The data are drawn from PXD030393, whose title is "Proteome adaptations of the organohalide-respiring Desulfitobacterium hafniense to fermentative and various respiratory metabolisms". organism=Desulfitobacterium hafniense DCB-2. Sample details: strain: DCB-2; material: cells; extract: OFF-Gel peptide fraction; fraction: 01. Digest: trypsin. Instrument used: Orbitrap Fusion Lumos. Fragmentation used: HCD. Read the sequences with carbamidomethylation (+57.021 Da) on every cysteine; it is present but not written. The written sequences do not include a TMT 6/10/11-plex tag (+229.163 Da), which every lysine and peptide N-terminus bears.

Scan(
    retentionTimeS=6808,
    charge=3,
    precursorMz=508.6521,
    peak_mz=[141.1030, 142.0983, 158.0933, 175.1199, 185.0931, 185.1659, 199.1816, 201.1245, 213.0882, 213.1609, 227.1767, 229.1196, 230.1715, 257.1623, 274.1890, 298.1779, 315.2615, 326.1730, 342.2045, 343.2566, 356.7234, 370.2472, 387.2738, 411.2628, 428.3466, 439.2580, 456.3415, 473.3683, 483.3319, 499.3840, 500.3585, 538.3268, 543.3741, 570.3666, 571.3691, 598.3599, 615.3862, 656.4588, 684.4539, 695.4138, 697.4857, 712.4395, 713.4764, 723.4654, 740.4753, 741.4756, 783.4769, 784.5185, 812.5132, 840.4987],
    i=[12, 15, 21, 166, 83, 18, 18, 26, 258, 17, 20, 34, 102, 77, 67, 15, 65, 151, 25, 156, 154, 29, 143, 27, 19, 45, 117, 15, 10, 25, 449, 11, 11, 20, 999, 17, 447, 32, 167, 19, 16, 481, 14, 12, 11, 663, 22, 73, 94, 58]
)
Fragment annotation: [(175.12, "y1+ +R"), (274.19, "y2+ +V"), (387.27, "y3+ +I"), (500.36, "y4+ +I"), (615.39, "y5+ +D"), (712.44, "y6+ +P"), (356.72, "y6++"), (783.48, "y7+ +A"), (840.50, "y8+ +G"), (343.26, "b1+ +L"), (456.34, "b2+ +L"), (571.37, "b3+ +D"), (684.45, "b4+ +L"), (741.48, "b5+ +G"), (812.51, "b6+ +A"), (158.09, "y1-NH3+"), (257.16, "y2-NH3+"), (370.25, "y3-NH3+"), (483.33, "y4-NH3+"), (598.36, "y5-NH3+"), (695.41, "y6-NH3+"), (723.47, "b5-H2O+"), (315.26, "a1+"), (428.35, "a2+"), (543.37, "a3+"), (656.46, "a4+"), (713.48, "a5+"), (784.52, "a6+"), (185.09, "int(PD-CO)"), (185.17, "int(IV-CO)"), (199.18, "int(II-CO)"), (201.12, "int(LD-CO)"), (213.09, "int(PD)"), (213.16, "int(IV)"), (227.18, "int(II)"), (229.12, "int(LD)"), (326.17, "int(PDI)"), (342.20, "int(LDL)"), (439.26, "int(PDII)"), (538.33, "int(PDIIV)"), (230.17, "whole tag")]
Peptide candidates: {"LLDLGAPDIIVR": 0.99}
Modifications: only the fixed ones | Error: +3.9 ppm | Bonds covered: 11 of 11 | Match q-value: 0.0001 | From protein: DNA-directed RNA polymerase subunit beta' (rpoC, Q250N9) | Location: 277-288 | Protein's organism: Desulfitobacterium hafniense